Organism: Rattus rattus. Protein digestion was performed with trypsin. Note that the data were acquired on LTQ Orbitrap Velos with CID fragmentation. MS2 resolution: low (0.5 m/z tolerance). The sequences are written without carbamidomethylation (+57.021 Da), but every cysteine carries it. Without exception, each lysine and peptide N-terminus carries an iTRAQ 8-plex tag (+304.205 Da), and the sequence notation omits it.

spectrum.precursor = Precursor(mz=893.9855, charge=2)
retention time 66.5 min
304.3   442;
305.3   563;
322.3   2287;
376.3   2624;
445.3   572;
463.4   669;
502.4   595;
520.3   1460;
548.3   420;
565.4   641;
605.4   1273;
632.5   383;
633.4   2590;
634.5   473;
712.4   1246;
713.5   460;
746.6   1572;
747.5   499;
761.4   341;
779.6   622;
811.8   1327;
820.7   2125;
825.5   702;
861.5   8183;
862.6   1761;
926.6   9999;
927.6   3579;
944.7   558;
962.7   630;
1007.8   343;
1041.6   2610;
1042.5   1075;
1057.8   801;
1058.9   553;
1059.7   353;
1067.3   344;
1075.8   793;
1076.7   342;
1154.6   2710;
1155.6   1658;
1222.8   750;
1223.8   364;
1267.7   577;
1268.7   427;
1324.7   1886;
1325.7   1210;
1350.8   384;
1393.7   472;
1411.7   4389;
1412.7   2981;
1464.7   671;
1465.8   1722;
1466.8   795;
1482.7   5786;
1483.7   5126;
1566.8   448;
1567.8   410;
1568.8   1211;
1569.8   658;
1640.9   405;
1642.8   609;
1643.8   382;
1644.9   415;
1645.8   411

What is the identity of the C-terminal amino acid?
Phenylalanine, written F.

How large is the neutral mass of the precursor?
The m/z less the proton mass (1.00728), all multiplied by 2, is 1785.956 Da.

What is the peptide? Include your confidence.
ASGIIDTLFQDRF, probability 99%

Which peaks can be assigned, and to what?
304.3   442 y2-H2O;
305.3   563 y2-NH3;
322.3   2287 y2;
376.3   2624 b1;
445.3   572 b2-H2O;
463.4   669 b2;
502.4   595 b3-H2O;
520.3   1460 b3;
548.3   420 y4-NH3;
565.4   641 y4;
605.4   1273 a4;
632.5   383 unassigned;
633.4   2590 b4;
634.5   473 unassigned;
712.4   1246 y5;
713.5   460 y5 iso1;
746.6   1572 b5;
747.5   499 b5 iso1;
761.4   341 unassigned;
779.6   622 unassigned;
811.8   1327 b12++;
820.7   2125 unassigned;
825.5   702 y6;
861.5   8183 b6;
862.6   1761 b6 iso1;
926.6   9999 y7;
927.6   3579 y7 iso1;
944.7   558 unassigned;
962.7   630 b7;
1007.8   343 unassigned;
1041.6   2610 y8;
1042.5   1075 y8 iso1;
1057.8   801 b8-H2O;
1058.9   553 b8-H2O iso1;
1059.7   353 unassigned;
1067.3   344 unassigned;
1075.8   793 b8;
1076.7   342 b8 iso1;
1154.6   2710 y9;
1155.6   1658 y9 iso1;
1222.8   750 b9;
1223.8   364 b9 iso1;
1267.7   577 y10;
1268.7   427 y10 iso1;
1324.7   1886 y11;
1325.7   1210 y11 iso1;
1350.8   384 b10;
1393.7   472 y12-H2O;
1411.7   4389 y12;
1412.7   2981 y12 iso1;
1464.7   671 unassigned;
1465.8   1722 b11;
1466.8   795 b11 iso1;
1482.7   5786 unassigned;
1483.7   5126 unassigned;
1566.8   448 unassigned;
1567.8   410 unassigned;
1568.8   1211 unassigned;
1569.8   658 unassigned;
1640.9   405 unassigned;
1642.8   609 unassigned;
1643.8   382 unassigned;
1644.9   415 unassigned;
1645.8   411 unassigned

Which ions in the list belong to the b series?
b1, b2, b3, b4, b5, b6, b7, b8, b9, b10, b11 and b12.

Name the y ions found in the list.
y2, y4, y5, y6, y7, y8, y9, y10, y11 and y12.

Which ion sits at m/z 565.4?
You are looking at y4 at m/z 565.4, which corresponds to the last 4 residues (QDRF), charge 1+.